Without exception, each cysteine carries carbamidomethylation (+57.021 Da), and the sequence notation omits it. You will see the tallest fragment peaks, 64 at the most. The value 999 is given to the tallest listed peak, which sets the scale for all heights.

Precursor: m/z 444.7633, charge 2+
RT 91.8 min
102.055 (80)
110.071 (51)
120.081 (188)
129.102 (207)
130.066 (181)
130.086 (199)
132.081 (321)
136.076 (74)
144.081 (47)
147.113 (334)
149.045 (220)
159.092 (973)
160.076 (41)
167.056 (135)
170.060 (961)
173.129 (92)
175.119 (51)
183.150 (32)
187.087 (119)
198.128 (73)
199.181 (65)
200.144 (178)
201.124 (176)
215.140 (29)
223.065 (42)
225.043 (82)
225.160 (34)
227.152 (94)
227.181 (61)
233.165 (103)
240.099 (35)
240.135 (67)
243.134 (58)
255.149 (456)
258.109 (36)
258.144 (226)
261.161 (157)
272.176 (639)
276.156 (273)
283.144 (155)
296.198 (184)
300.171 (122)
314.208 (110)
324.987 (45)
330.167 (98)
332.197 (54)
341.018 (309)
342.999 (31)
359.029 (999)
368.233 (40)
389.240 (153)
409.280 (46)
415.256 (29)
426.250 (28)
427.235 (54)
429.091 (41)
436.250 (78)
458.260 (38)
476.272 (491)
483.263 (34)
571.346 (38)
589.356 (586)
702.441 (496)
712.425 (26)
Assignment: WLISLEK
Confidence: 0.99
Backbone bonds with an ion: 6 of 6; Source protein: eIF-4F 25 kDa subunit (732913, Q1HPI1); Organism: Bombyx mori; Order not fixed by the main ion series: none
Matched peaks: 102.055 (E immonium), 129.102 (y(1)-18), 130.086 (y(1)-17), 147.113 (y(1)), 159.092 (W immonium), 173.129 (internal IS-28), 201.124 (internal IS), 215.140 (internal LE-28), 243.134 (internal LE), 258.144 (y(2)-18), 272.176 (a(2)), 276.156 (y(2)), 296.198 (internal LIS-18), 300.171 (b(2)), 314.208 (internal LIS), 330.167 (internal SLE), 389.240 (y(3)), 436.250 (prec-17^2), 458.260 (y(4)-18), 476.272 (y(4)), 571.346 (y(5)-18), 589.356 (y(5)), 702.441 (y(6))

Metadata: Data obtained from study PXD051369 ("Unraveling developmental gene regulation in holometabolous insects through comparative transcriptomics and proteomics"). This one is from Bombyx mori. enzyme=trypsin. The mass spectrometer used was Orbitrap Exploris 480, with HCD as the fragmentation method.